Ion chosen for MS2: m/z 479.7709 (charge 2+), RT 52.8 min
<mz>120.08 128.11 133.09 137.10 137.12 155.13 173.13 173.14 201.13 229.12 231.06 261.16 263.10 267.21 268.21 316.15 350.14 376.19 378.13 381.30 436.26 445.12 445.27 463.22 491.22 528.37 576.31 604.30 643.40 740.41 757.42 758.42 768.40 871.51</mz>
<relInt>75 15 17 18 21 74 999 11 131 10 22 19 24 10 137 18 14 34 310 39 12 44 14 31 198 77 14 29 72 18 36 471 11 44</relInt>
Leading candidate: SLDDFLIK[Label:13C(6)15N(2)]
Assignment confidence: secure, 99%
Runners-up: -
Modified residues: a heavy SILAC label on K8 | Formula: C38[13C]6H71N7[15N]2O14 | Error: +1.0 ppm | Intensity explained: 91% | Bond coverage: 7 of 7 | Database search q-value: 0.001 | Taxon: Escherichia coli | Observed mass: 957.527 Da | Residues whose order the peaks leave open: none
Assigned peaks:
- immonium F, 120.08
- y1-H2O, 137.12
- y1, 155.13
- a2, 173.13
- b2, 201.13
- int(LD), 229.12
- int(DD), 231.06
- int(FL), 261.16
- int(DF), 263.10
- y2, 268.21
- b3, 316.15
- int(DFL), 376.19
- int(DDF), 378.13
- y3, 381.30
- y7^2+, 436.26
- int(LDDF), 491.22
- y4, 528.37
- y5, 643.40
- y6-H2O, 740.41
- y6, 758.42
- y7, 871.51

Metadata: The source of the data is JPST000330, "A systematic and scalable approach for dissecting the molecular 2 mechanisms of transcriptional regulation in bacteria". The sample was sourced from Escherichia coli. For digestion, trypsin was used. Data were collected with HCD fragmentation on LTQ Orbitrap Elite.